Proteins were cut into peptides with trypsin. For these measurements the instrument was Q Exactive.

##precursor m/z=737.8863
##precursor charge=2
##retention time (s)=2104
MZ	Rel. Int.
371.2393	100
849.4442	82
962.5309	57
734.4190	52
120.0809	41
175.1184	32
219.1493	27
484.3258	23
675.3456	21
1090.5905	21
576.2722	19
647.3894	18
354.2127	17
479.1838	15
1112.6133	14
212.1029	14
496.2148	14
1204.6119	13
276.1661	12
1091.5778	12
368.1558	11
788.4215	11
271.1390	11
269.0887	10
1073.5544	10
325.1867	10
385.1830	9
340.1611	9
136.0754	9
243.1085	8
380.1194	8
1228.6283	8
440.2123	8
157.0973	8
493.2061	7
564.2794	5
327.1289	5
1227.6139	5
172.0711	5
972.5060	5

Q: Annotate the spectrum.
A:
175.1184: y1
371.2393: y3
484.3258: y4
647.3894: y5
734.4190: y6
849.4442: y7
962.5309: y8
1090.5905: y9
157.0973: b2
271.1390: b3
385.1830: b4
354.2127: y3-NH3
1073.5544: y9-NH3
368.1558: b4-NH3
496.2148: b5-NH3
172.0711: int GN
243.1085: int NQ
136.0754: immonium Y

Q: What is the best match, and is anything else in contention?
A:
1. VGNNQLDSYLPVR | 99%

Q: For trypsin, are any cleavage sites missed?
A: It has none.

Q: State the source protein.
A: DNA phosphorothioation protein DptG (dptG, E2D682), residues 10 to 22.

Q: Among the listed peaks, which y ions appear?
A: y1, y3, y4, y5, y6, y7, y8 and y9.